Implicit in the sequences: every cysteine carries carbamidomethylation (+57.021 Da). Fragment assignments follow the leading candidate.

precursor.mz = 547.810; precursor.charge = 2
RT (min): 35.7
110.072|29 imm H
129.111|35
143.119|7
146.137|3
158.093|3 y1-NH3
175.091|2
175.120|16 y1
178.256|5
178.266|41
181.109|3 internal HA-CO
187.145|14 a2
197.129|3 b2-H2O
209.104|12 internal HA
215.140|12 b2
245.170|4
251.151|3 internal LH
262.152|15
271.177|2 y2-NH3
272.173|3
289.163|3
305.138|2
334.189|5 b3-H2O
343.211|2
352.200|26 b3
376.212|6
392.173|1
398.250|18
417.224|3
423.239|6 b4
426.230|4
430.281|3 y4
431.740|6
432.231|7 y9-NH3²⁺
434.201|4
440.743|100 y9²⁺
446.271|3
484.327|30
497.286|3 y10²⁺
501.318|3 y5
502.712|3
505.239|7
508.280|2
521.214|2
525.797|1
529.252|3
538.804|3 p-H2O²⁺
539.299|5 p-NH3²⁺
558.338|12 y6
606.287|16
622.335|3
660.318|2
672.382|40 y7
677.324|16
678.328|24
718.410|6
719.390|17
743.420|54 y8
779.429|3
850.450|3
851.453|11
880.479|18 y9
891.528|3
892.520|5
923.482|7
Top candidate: TLHANGAAAIR, 0.99
Modifications: none | Chemical formula: C46H79N17O14 | Intensity explained: 53% | Protein match: Arginine--tRNA ligase (argS, Q2K975) | Position in protein: 265-275 | Protein's organism: Rhizobium etli | Observed mass: 1093.605 Da | Order not shown by the fragments: A8-I10

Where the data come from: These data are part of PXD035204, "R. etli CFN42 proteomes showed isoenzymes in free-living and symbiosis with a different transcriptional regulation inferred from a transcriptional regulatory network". Organism of origin: Rhizobium etli CFN 42. The sample: strain: CFN42; material: bacteroids from root nodules; setting: symbiosis with Phaseolus vulgaris; time: 18 days post-inoculation. Digestion was done with trypsin. Setup: LTQ, HCD.